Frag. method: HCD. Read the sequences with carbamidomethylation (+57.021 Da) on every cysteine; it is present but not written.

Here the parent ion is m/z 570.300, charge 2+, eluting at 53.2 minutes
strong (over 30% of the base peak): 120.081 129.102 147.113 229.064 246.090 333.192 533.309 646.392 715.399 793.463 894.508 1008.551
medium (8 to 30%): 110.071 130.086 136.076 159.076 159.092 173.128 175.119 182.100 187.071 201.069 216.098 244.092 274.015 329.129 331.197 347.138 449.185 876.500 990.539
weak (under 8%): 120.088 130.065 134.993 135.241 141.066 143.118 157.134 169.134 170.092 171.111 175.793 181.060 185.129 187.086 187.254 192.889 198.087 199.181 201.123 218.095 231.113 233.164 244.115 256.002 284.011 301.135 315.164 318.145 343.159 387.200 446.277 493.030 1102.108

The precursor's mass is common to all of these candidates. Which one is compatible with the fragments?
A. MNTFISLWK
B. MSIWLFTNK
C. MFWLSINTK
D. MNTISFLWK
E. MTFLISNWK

MNTFISLWK (A).

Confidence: near certain
Peak assignments:
y1 147.113
y2 333.192
y3 446.277
y4 533.309
y5 646.392
y6 793.463
y7 894.508
y8 1008.551
b2 246.090
b3 347.138
y1-H2O 129.102
y1-NH3 130.086
y7-H2O 876.500
y8-H2O 990.539
b2-NH3 229.064
b3-H2O 329.129
a2 218.095
IS-CO internal 173.128
NT-H2O internal 198.087
IS internal 201.123
NT internal 216.098
SLW internal 387.200
F immonium 120.081
W immonium 159.092